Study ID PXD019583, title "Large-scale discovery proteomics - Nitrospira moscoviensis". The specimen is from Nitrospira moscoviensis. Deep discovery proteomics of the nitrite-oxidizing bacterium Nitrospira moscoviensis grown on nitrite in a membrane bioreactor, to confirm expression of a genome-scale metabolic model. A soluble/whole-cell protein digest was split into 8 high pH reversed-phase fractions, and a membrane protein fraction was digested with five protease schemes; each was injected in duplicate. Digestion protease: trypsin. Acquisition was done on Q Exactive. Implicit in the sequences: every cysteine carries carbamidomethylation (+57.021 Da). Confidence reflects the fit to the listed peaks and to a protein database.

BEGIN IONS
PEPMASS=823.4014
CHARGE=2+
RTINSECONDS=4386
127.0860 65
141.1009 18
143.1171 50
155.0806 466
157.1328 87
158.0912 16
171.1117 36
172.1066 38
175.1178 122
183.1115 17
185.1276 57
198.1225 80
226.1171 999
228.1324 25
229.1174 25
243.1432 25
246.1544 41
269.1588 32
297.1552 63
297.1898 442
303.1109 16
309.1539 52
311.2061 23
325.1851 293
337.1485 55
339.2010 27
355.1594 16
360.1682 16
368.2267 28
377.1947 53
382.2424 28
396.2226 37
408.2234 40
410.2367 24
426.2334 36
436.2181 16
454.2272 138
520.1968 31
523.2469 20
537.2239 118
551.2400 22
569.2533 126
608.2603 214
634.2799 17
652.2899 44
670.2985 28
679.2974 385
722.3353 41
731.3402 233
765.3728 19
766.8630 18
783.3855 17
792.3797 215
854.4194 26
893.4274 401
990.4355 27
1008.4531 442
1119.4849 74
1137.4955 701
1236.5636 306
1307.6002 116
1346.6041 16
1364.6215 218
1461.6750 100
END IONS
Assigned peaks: 175.1178 -> y1 +R, 246.1544 -> y2 +A, 377.1947 -> y3 +M, 537.2239 -> y4 +C, 608.2603 -> y5 +A, 679.2974 -> y6 +A, 792.3797 -> y7 +L, 893.4274 -> y8 +T, 1008.4531 -> y9 +D, 1137.4955 -> y10 +E, 569.2533 -> y10^2+, 1236.5636 -> y11 +V, 1307.6002 -> y12 +A, 1364.6215 -> y13 +G, 1461.6750 -> y14 +P, 731.3402 -> y14^2+, 766.8630 -> y15^2+ +A, 185.1276 -> b2 +IA, 339.2010 -> b4 +PG, 410.2367 -> b5 +A, 854.4194 -> b9, 158.0912 -> y1-17, 360.1682 -> y3-17, 520.1968 -> y4-17, 990.4355 -> y9-18, 1119.4849 -> y10-18, 1346.6041 -> y13-18, 722.3353 -> y14-18^2+, 157.1328 -> a2, 311.2061 -> a4, 382.2424 -> a5, 127.0860 -> int PG-28, 143.1171 -> int AV-28, 155.0806 -> int PG, 171.1117 -> int AV, 226.1171 -> int APG, 228.1324 -> int GAV, 229.1174 -> int VE, 297.1552 -> int APGA, 303.1109 -> int AAC, 325.1851 -> int PGAV, 454.2272 -> int PGAVE
Interpretation: IAPGAVEDTLAACMAR, almost certain
Formula: C68H116N20O23S2; Calculated mass: 1644.7964 Da; Precursor mass error: -4.9 ppm; Share of listed intensity explained: 85%; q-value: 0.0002; From protein: Lipoprotein (NITMOv2_4012, A0A0K2GHH9); Protein positions: 48-63; Observed mass: 1644.788 Da; Residues the ladder does not order: none